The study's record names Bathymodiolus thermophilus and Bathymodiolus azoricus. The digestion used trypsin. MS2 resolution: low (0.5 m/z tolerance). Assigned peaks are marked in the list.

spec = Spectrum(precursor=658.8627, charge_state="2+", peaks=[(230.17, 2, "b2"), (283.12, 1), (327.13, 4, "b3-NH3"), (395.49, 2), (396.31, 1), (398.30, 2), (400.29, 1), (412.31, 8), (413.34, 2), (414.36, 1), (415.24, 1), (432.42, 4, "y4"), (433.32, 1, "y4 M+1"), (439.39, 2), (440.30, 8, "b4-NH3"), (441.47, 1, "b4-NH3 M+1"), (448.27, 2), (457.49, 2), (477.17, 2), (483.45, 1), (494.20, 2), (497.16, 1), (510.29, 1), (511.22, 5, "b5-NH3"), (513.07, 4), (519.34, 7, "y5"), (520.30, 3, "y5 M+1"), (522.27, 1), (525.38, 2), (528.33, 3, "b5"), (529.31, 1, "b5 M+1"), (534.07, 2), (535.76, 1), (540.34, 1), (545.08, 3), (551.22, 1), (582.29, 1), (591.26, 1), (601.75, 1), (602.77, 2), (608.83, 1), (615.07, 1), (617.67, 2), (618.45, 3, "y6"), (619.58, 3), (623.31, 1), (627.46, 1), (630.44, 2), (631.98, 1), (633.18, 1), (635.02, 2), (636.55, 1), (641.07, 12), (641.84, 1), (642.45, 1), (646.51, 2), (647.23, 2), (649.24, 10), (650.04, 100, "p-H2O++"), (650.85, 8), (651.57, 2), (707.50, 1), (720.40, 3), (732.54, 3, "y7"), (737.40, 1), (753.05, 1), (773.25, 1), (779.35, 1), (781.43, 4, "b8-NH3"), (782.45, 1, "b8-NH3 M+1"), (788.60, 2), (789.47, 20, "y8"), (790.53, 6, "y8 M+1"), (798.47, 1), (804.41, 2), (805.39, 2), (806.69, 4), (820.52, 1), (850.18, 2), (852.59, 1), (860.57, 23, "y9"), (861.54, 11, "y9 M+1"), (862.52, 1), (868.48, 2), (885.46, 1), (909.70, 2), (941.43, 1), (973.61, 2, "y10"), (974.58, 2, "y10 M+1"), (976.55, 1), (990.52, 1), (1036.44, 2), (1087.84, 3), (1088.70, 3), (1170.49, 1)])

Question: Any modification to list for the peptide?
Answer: No, nothing to report.

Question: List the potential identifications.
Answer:
1) QTNIAGNVSSVVK: 0.99